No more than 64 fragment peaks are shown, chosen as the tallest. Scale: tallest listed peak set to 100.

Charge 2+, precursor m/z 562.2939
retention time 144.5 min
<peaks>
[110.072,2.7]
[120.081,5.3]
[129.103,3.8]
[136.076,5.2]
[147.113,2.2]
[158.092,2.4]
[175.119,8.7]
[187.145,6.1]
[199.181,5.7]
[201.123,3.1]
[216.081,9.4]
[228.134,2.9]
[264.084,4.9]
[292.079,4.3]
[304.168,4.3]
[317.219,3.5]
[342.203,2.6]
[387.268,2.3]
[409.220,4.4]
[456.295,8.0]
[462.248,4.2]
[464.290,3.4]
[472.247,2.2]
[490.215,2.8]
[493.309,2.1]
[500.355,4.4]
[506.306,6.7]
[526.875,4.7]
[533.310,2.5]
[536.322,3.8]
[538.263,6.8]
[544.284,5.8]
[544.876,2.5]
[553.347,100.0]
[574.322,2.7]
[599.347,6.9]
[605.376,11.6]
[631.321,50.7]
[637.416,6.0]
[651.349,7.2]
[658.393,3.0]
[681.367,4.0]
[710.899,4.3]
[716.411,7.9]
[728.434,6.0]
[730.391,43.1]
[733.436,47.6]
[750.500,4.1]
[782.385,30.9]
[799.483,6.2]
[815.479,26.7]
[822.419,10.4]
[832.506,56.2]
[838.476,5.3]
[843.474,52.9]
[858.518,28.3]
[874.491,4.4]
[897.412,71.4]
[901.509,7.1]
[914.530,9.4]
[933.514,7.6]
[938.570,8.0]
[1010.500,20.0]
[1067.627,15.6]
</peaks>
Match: ILDMLEYAR (prob. 0.99)
PTMs: none; Precursor error: -1.0 ppm; Matched intensity: 20%; Cleavages seen: 7 of 8; Order taken from the database: Y7-A8
Assigned peaks: y(7) at 897.41 | y(6) at 782.39 | y(8) at 1010.50 | y(1) at 175.12 | y(5) at 651.35 | y(4) at 538.26 | a(2) at 199.18 | imm. Y at 136.08 | y(3) at 409.22 | b(3) at 342.20 | y(1)-NH3 at 158.09

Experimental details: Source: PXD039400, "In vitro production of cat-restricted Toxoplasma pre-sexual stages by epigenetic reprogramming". The study's record names Homo sapiens and Toxoplasma gondii RH. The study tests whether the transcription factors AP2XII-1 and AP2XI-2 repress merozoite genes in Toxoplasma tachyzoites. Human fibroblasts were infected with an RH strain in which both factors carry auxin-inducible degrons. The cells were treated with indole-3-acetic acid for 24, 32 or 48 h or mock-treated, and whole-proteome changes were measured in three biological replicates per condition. Sample conditions: strain: RH AP2XII-1 mAID / AP2XI-2 mAID; material: infected human foreskin fibroblast cells; genotype: AP2XII-1 and AP2XI-2 conditional double knockdown (auxin-inducible degron); treatment: indole-3-acetic acid (AP2 depletion); time: 48 h; medium: DMEM with 10% fetal bovine serum. The enzyme used for digestion was trypsin. Mass spectrometer used: Q Exactive HF.